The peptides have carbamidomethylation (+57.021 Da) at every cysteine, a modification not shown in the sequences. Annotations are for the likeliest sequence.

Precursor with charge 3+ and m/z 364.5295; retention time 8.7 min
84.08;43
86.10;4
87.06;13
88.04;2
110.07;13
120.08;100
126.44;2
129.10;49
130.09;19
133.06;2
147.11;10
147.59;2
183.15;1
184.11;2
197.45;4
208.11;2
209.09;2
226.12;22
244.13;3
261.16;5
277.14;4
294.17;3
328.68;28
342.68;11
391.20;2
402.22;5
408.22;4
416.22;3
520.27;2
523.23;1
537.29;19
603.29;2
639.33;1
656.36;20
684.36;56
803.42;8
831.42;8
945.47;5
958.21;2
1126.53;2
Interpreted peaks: {"147.11": "y1", "261.16": "y2", "408.22": "y3", "294.17": "b2", "147.59": "b2 2+", "537.29": "b5", "684.36": "b6", "342.68": "b6 2+", "831.42": "b7", "416.22": "b7 2+", "945.47": "b8", "129.10": "y1-H2O", "130.09": "y1-NH3", "244.13": "y2-NH3", "391.20": "y3-NH3", "277.14": "b2-NH3", "520.27": "b5-NH3", "656.36": "a6", "84.08": "Imm-K-NH3", "87.06": "Imm-N", "110.07": "Imm-H", "120.08": "Imm-F"}
Proposed peptide: HRVSGFFNK
Posterior probability: 99%
Modified residues: none | Elemental formula: C50H74N16O12 | Calculated mass: 1090.5672 Da | Share of listed intensity explained: 81% | Backbone bonds with an ion: 5 of 8 | Protein's organism: Sordaria macrospora | Residues the ladder does not order: H1-R2, V3-G5

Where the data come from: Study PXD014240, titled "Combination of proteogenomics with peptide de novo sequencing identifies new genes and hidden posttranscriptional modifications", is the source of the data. Material from Sordaria macrospora was analysed. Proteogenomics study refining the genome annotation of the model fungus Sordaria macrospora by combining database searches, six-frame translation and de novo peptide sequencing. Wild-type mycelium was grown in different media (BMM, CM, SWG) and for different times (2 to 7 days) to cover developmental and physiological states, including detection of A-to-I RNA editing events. The sample: strain: R19027 (wild type); genotype: wild type; genome: PRJNA391581; material: mycelium; time: 7 days; medium: BMM liquid medium; method: trypsin digestion, pH 8. Proteins were cut into peptides with trypsin.